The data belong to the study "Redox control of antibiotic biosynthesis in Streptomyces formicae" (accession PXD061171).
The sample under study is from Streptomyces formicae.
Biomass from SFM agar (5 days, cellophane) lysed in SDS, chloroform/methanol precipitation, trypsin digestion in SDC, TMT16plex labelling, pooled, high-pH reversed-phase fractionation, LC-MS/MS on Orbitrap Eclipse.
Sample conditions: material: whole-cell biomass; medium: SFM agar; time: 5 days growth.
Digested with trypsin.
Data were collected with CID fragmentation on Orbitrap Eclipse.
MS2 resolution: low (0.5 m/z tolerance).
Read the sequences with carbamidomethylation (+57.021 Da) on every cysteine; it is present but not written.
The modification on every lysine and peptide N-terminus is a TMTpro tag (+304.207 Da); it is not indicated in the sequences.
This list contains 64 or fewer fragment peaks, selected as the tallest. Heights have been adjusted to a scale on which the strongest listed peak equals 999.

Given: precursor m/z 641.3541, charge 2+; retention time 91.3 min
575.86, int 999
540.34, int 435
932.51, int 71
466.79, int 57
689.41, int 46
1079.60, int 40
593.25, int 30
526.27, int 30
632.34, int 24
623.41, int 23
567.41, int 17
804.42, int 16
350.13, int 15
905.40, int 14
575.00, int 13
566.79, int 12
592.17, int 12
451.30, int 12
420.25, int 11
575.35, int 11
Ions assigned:
593.25	y5
420.25	b1 +D
689.41	b4 +LGV
804.42	b5 +D
932.51	b6 +Q
1079.60	b7 +F
632.34	p-H2O++
Candidate: DLGVDQFAL 99%
Modifications: only the fixed ones
Calculated mass: 1280.6937 Da
Error: -0.0 ppm
Intensity explained: 13%
Bonds covered: 5 of 8
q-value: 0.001
Protein match: N5,N10-methylenetetrahydromethanopterin reductase-related protein (KY5_6757, A0A291QK15)
Taxon: Streptomyces formicae
Peptide ends: one end was not made by the enzyme